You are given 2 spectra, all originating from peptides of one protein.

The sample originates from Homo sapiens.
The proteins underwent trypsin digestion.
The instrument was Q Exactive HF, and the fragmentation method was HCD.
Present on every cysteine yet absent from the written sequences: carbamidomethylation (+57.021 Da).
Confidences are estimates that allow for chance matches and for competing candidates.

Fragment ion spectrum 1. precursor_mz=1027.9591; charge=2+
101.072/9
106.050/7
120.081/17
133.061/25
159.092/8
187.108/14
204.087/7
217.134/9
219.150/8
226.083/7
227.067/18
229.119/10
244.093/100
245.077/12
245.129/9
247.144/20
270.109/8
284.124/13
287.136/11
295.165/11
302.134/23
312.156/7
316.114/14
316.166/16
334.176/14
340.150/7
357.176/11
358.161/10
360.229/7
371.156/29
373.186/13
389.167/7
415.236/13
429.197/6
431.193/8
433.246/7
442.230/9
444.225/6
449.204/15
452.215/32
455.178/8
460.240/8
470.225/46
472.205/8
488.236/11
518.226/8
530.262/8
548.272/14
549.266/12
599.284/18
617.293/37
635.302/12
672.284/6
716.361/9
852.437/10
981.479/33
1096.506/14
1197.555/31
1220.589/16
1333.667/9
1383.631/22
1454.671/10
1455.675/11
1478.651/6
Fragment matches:
106.050: y1+
452.215: y4+
549.266: y5+
852.437: y7+
981.479: y8+
1096.506: y9+
1197.555: y10+
599.284: y10++
1383.631: y11+
1454.671: y12+
244.093: b2+
357.176: b3+
472.205: b4+
672.284: b6+
287.136: y3-H2O+
226.083: b2-H2O+
227.067: b2-NH3+
340.150: b3-NH3+
455.178: b4-NH3+
217.134: int(FP-CO)
229.119: int(LD)
245.077: int(DE)
245.129: int(FP)
316.114: int(DEA)
358.161: int(LDE)
373.186: int(PFQ)
429.197: int(LDEA)
444.225: int(PFQA)
101.072: Q immonium
120.081: F immonium
159.092: W immonium
1455.675: y12+ 13C
Peptide candidates:
1) DQLDEAWTDERFPFQAS	confident

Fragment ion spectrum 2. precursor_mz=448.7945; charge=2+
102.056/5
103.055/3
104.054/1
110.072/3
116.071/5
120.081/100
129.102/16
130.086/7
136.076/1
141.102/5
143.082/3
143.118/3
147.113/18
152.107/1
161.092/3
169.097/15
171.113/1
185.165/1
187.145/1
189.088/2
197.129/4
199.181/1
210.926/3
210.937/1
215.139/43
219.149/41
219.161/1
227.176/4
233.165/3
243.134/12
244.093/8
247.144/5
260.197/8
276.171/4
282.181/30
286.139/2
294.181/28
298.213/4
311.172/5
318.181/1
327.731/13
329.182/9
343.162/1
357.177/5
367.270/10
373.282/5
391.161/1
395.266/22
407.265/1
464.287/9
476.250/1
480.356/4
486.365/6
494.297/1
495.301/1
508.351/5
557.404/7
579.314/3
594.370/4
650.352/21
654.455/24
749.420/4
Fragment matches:
147.113: y1+
260.197: y2+
373.282: y3+
486.365: y4+
557.404: y5+
654.455: y6+
327.731: y6++
243.134: b2+
129.102: y1-H2O+
130.086: y1-NH3+
215.139: a2+
282.181: int(PAL)
298.213: int(ALL)
395.266: int(PALL)
508.351: int(PALLL)
102.056: E immonium
Peptide candidates:
1) LEPALLLK	confident

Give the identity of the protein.
Tensin-2 (TNS2, Q63HR2).

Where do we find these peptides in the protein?
LEPALLLK (354-361), DQLDEAWTDERFPFQAS (401-417).

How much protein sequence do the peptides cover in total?
The coverage comes to 25 of 1409 residues, or 2%.